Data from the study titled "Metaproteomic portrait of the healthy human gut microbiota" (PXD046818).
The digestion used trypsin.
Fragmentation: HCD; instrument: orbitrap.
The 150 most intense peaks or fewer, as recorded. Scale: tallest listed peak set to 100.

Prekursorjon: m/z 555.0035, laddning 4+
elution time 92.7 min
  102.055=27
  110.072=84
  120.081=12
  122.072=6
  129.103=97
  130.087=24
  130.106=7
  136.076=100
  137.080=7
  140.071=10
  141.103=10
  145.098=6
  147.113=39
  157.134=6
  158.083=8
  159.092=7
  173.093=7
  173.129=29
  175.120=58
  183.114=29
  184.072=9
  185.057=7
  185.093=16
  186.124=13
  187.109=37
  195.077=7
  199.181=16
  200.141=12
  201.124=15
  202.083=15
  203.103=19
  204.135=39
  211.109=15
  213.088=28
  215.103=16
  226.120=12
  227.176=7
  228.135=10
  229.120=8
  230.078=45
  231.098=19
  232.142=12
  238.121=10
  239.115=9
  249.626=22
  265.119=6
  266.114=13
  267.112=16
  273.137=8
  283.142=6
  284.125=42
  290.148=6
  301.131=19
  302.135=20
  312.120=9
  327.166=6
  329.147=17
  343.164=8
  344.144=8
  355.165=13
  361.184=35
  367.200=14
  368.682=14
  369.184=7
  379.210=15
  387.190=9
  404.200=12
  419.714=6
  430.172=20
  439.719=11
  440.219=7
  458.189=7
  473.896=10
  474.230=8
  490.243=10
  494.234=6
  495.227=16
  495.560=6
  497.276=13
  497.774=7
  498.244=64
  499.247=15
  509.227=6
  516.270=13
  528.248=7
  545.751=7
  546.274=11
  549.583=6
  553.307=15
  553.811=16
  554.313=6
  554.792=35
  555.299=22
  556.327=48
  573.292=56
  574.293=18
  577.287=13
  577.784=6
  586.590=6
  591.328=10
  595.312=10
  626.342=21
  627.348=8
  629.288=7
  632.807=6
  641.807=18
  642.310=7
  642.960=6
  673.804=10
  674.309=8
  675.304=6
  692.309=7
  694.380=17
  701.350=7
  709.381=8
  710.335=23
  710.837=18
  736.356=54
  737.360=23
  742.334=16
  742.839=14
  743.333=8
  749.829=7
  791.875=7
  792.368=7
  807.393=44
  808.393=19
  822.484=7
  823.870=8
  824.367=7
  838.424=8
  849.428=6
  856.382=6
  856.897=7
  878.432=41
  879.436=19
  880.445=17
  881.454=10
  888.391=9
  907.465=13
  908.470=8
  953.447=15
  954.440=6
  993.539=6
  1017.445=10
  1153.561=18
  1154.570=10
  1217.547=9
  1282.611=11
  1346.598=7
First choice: LNDVEYHESIDEM[Oxidation]KHADR
Probability correct: 0.99
Molecular formula: C92H141N27O35S
Calculated mass: 2215.9804 Da
Intensity explained: 34%
Backbone bonds with an ion: 13 of 17
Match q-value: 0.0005
Stretches of unproven order: L1-N2, E8-I10, D11-E12
Labelled peaks: 175.120 = y1 | 290.148 = y2 | 361.184 = y3 | 498.244 = y4 | 249.626 = y4 2+ | 626.342 = y5 | 387.190 = y6 2+ | 1017.445 = y8 | 509.227 = y8 2+ | 1346.598 = y11 | 673.804 = y11 2+ | 742.334 = y12 2+ | 495.227 = y12 3+ | 823.870 = y13 2+ | 549.583 = y13 3+ | 888.391 = y14 2+ | 228.135 = b2 | 343.164 = b3 | 709.381 = y6-CH4SO | 838.424 = y7-CH4SO | 953.447 = y8-CH4SO | 1153.561 = y10-CH4SO | 1282.611 = y11-CH4SO | 641.807 = y11-CH4SO 2+ | 710.335 = y12-CH4SO 2+ | 791.875 = y13-CH4SO 2+ | 211.109 = b2-NH3 | 200.141 = a2 | 329.147 = int(NDV) | 344.144 = int(DVE) | 430.172 = int(EYH) | 458.189 = int(NDVE) | 102.055 = imm. E | 110.072 = imm. H | 136.076 = imm. Y | 137.080 = imm. Y 13C | 495.560 = y12 3+ 13C | 499.247 = y4 13C | 627.348 = y5 13C | 642.310 = y11-CH4SO 2+ 13C | 674.309 = y11 2+ 13C | 710.837 = y12-CH4SO 2+ 13C | 742.839 = y12 2+ 13C | 824.367 = y13 2+ 13C | 1154.570 = y10-CH4SO 13C
Likely also present: DGNKVDLYGK, 2+, precursor 554.79. Ions: 147.113 = y1 | 204.135 = y2 | 367.200 = y3 | 595.312 = y5 | 629.288 = b6 | 694.380 = y6 | 993.539 = y9